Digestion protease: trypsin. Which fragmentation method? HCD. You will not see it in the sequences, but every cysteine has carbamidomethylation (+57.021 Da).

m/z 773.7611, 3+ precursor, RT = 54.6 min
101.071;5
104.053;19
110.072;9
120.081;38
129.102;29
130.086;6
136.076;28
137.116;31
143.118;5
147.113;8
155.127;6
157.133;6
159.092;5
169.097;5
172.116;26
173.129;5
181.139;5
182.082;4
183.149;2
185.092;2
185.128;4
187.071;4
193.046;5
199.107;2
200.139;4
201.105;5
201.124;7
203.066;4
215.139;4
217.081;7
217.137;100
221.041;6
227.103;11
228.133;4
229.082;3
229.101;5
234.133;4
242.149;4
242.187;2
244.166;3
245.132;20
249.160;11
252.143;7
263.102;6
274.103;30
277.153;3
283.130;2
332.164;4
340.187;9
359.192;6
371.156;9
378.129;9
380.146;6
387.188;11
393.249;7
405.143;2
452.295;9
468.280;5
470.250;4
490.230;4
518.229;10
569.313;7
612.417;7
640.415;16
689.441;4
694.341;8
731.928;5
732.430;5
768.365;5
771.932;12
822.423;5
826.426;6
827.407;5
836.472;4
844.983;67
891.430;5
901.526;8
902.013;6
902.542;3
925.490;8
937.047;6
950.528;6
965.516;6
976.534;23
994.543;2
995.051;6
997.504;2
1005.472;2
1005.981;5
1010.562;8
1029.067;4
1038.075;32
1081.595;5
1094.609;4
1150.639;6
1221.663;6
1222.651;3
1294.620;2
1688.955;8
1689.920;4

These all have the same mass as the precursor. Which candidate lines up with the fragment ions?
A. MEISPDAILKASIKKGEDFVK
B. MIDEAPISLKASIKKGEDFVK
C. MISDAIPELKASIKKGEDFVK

Select C (MISDAIPELKASIKKGEDFVK). Matched b and y fragment ions: 9 for A, 11 for B and 17 for C.

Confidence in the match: confident
Ion assignments:
104.053 → immonium M
120.081 → immonium F
129.102 → y(1)-H2O+
130.086 → y(1)-NH3+
147.113 → y(1)+
157.133 → internal-AI-CO
173.129 → internal-IS-CO
185.128 → internal-AI
187.071 → internal-DA
199.107 → internal-PE-CO
200.139 → internal-KA
201.124 → internal-IS
203.066 → internal-SD
217.137 → a(2)+
227.103 → internal-PE
242.187 → internal-LK
245.132 → b(2)+
263.102 → internal-DF
274.103 → internal-SDA
332.164 → b(3)+
340.187 → internal-IPE
387.188 → internal-ISDA
393.249 → y(3)+
468.280 → internal-PELK
490.230 → a(5)+
518.229 → b(5)+
694.341 → y(6)+
731.928 → y(13)++
732.430 → y(13)++ isotope
822.423 → y(7)+
836.472 → y(15)-NH3++
844.983 → y(15)++
901.526 → y(16)++
937.047 → y(17)++
950.528 → y(8)+
994.543 → y(18)++
1029.067 → y(19)-H2O++
1038.075 → y(19)++
1094.609 → y(20)++
1150.639 → y(10)+
1688.955 → y(15)+